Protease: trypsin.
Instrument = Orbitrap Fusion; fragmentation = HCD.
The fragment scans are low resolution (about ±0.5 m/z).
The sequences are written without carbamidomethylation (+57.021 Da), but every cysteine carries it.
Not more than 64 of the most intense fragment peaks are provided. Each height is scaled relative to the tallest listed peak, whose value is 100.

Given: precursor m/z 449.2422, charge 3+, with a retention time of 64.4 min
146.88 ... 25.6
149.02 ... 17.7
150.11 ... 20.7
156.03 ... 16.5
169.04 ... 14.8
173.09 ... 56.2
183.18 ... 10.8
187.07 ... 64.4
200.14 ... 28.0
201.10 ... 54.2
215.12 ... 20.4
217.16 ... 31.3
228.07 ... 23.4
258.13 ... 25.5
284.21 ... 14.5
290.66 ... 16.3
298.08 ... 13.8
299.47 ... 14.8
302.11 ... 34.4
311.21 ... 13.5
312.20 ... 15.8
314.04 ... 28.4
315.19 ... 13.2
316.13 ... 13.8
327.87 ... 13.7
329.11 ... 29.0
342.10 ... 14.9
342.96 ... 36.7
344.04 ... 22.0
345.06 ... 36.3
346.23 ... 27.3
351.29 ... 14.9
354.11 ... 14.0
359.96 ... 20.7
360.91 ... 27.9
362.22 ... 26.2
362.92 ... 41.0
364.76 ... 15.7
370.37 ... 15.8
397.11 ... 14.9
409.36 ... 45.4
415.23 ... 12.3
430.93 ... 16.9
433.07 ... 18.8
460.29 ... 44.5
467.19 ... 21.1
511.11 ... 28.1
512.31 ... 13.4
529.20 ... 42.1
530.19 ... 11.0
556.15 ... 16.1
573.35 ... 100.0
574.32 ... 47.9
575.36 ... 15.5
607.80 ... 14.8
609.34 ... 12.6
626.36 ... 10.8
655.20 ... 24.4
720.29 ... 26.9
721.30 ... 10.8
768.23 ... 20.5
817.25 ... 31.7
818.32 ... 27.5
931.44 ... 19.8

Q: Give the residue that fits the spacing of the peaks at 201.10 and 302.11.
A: Gap 101.01: threonine (T), residue mass 101.05.

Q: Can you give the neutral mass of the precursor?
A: 1344.705 Da = 3 × (m/z − 1.00728).

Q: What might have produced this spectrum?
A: AETLNPFLNAQK
Posterior probability: 99%

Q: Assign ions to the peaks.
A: 573.35 = y5 | 173.09 = a2 | 201.10 = b2 | 574.32 = y5 isotope | 409.36 = y7 2+ | 460.29 = y4 | 529.20 = b5 | 302.11 = b3 | 329.11 = y3-NH3 | 360.91 = y6 2+ | 346.23 = y3 | 720.29 = y6 | 258.13 = y2-NH3 | 931.44 = y8 | 415.23 = b4 | 530.19 = b5 isotope | 721.30 = y6 isotope | 626.36 = b6

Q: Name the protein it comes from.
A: Glutamate dehydrogenase (gluD, D6GU59), residues 2 to 13.

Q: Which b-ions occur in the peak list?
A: b2, b3, b4, b5 and b6.